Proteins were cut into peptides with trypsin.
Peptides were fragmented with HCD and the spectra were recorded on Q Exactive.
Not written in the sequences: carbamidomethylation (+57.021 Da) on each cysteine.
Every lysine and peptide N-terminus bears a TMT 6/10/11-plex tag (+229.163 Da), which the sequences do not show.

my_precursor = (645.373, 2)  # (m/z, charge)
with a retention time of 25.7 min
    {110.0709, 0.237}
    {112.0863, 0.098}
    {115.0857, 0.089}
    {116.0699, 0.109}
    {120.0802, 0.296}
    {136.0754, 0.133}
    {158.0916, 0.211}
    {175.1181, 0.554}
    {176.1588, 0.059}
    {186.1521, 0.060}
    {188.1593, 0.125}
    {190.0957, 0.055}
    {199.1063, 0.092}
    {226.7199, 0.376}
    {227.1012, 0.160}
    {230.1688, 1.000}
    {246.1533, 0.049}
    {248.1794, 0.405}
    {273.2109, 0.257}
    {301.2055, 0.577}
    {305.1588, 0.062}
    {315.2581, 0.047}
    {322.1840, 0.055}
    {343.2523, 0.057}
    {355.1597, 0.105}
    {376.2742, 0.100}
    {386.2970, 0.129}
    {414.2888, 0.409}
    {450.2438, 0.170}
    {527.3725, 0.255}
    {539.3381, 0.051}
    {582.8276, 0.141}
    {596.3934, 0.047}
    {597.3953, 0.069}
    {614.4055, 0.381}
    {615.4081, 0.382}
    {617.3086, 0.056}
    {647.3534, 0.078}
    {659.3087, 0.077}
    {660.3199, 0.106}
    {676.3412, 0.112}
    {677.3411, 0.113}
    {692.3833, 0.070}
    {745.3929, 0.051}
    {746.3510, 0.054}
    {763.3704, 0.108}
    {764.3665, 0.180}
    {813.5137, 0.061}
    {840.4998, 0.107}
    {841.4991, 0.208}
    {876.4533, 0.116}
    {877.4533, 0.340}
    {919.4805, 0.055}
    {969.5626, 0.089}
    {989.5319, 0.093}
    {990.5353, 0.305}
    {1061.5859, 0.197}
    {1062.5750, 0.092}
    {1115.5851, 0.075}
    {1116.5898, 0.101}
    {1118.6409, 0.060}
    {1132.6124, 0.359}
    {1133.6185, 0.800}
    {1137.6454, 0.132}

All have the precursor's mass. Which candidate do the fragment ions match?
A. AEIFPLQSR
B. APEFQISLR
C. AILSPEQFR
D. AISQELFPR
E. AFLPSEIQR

Result: C, AILSPEQFR. Counting the matched b and y ions gives 3 for A, 3 for B, 12 for C, 5 for D and 3 for E.

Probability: 0.99
Assigned peaks:
immonium R-NH3: 112.0863
immonium F: 120.0802
y1-NH3+: 158.0916
y1+: 175.1181
whole tag: 230.1688
a1+: 273.2109
b1+: 301.2055
y2-NH3+: 305.1588
y2+: 322.1840
internal-PEQ: 355.1597
a2+: 386.2970
b2+: 414.2888
y3+: 450.2438
b3+: 527.3725
b4-H2O+: 596.3934
b4+: 614.4055
y5-NH3+: 659.3087
y5+: 676.3412
y6+: 763.3704
b6+: 840.4998
y7+: 876.4533
y8+: 989.5319